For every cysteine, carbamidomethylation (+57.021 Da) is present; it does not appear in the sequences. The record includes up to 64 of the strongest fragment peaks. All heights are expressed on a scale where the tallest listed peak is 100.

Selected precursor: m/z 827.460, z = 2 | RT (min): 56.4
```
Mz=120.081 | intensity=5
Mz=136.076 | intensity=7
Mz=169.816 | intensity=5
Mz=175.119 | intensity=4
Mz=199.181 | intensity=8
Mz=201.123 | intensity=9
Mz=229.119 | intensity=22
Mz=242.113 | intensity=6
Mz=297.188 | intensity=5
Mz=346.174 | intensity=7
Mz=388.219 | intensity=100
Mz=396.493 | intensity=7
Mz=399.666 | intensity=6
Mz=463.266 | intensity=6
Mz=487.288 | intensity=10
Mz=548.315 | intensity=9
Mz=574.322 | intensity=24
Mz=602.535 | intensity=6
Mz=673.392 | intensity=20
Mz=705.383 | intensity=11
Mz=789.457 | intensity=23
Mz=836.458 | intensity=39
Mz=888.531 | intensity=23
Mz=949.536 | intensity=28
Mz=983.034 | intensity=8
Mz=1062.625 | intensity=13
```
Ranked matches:
* VEYSLLIYVSVPGSK (0.99)
Monoisotopic mass: 1652.9025 Da
Explained intensity: 70%
Bonds covered: 8 of 14
Organism: Homo sapiens
Labelled peaks: y4+ = 388.219, y5+ = 487.288, y6+ = 574.322, y7+ = 673.392, y8+ = 836.458, y9+ = 949.536, y10+ = 1062.625, b2+ = 229.119, b6+ = 705.383, a2+ = 201.123, PGS internal = 242.113, Y immonium = 136.076

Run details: Organism(s): Homo sapiens. Proteolytic enzyme: trypsin. Fragmentation type: HCD.